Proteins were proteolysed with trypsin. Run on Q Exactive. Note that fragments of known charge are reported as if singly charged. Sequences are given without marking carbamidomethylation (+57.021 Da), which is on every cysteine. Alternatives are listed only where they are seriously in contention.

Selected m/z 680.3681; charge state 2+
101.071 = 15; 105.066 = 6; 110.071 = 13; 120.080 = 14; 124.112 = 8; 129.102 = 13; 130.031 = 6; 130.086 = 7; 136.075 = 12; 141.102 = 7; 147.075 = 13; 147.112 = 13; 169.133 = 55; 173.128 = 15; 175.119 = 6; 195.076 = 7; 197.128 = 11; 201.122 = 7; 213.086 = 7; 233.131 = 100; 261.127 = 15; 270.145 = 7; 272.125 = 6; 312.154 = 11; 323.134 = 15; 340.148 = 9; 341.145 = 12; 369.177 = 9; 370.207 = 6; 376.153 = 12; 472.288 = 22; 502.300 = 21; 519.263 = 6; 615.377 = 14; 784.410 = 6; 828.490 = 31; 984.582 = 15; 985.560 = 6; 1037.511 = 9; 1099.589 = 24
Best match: M[+15.9949]IDGVNVLANAVK
Confidence: very strong
Elemental formula: C58H102N16O19S
Theoretical neutral mass: 1358.7228 Da
Precursor mass error: -0.8 ppm
Intensity explained: 48%
Bond coverage: 6 of 12
Fragment assignments: y1 +K 147.112; y5 502.300; y6 +L 615.377; y8 +NV 828.490; y10 +GV 984.582; b2 +M[+15.9949]I 261.127; b3 +D 376.153; y1-H2O 129.102; y1-NH3 130.086; b2-CH4SO 197.128; b3-CH4SO 312.154; b4-CH4SO 369.177; a2 233.131; int DGV 272.125; int GVNV 370.207